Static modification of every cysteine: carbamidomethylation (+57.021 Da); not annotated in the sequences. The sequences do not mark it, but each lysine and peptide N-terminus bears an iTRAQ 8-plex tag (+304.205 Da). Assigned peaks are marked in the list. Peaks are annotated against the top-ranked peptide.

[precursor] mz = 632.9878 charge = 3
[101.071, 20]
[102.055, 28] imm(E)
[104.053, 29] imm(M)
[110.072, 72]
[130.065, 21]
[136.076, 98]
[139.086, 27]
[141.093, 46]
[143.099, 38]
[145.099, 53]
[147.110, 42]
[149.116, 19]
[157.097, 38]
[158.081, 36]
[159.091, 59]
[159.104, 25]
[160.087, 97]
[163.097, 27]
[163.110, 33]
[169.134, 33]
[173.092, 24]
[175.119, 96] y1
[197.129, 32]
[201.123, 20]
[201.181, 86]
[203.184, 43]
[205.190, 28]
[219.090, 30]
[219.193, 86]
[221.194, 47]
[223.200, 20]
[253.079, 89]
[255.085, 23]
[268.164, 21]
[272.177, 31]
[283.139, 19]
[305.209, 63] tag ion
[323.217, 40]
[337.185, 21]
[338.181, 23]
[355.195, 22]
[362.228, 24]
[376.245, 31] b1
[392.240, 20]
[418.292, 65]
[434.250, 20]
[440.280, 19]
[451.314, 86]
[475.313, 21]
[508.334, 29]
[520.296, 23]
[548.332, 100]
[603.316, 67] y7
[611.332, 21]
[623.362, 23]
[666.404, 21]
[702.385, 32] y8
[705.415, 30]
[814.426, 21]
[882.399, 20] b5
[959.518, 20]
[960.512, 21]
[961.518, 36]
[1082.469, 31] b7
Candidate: ANCTMAELVGTAAGAR (0.60)
Neutral mass: 1895.942 Da

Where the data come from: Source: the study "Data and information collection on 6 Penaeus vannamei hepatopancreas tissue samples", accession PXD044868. Biological source: Penaeus vannamei. Sample details: material: hepatopancreas; treatment: white spot syndrome virus infection; time: 12 h post infection. For digestion, trypsin was used. The mass spectrometer used for acquisition was Q Exactive HF.